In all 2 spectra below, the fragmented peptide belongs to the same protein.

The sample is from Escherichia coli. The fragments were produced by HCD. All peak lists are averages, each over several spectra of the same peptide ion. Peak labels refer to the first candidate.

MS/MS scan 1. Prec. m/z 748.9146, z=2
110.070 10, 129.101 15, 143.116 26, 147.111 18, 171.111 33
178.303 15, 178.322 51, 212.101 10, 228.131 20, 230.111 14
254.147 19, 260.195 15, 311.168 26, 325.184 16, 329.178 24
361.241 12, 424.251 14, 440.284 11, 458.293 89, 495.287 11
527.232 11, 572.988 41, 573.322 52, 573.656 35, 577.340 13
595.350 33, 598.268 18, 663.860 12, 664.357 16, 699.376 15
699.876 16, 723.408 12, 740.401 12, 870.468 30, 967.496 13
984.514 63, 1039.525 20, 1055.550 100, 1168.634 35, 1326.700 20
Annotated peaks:
* 110.070 = H immonium
* 129.101 = y1-18
* 143.116 = a2
* 147.111 = y1
* 171.111 = b2
* 212.101 = int. AGT-18
* 228.131 = b3
* 230.111 = int. AGT
* 260.195 = y2
* 311.168 = b4-18
* 329.178 = b4
* 361.241 = y3
* 424.251 = b5-18
* 440.284 = y4-18
* 458.293 = y4
* 495.287 = b6-18
* 527.232 = int. NFQH
* 577.340 = y5-18
* 595.350 = y5
* 663.860 = y12^2
* 664.357 = y12^2 M+1
* 699.376 = y13^2
* 699.876 = y13^2 M+1
* 723.408 = y6
* 740.401 = p-17^2
* 870.468 = y7
* 967.496 = y8-17
* 984.514 = y8
* 1039.525 = b10
* 1055.550 = y9
* 1168.634 = y10
* 1326.700 = y12
Putative peptide: VAGTLANFQHPTLK
ID confidence: 0.99

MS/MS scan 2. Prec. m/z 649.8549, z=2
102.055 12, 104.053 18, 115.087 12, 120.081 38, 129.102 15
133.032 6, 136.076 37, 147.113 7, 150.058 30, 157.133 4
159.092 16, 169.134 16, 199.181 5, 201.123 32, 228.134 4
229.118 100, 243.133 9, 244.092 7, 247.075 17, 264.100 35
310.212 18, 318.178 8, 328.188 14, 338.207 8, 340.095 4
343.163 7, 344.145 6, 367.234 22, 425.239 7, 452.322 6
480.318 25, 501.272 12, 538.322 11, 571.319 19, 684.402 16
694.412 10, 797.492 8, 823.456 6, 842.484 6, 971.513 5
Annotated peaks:
* 102.055 = E immonium
* 104.053 = M immonium
* 150.058 = y1
* 201.123 = a2
* 229.118 = b2
* 244.092 = int. EN
* 247.075 = y2-17
* 264.100 = y2
* 310.212 = int. PVL
* 328.188 = b3
* 343.163 = int. VEN
* 367.234 = int. PVLG
* 425.239 = b4
* 480.318 = int. PVLGI
* 694.412 = b7
* 971.513 = y9
Putative peptide: VEVPVLGIVENM
ID confidence: 0.99

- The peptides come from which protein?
  Iron-sulfur cluster carrier protein (mrp, P0AF08).

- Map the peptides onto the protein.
  VAGTLANFQHPTLK (17-30), VEVPVLGIVENM (267-278).

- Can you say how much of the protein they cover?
  26 of 369 residues; coverage 7%.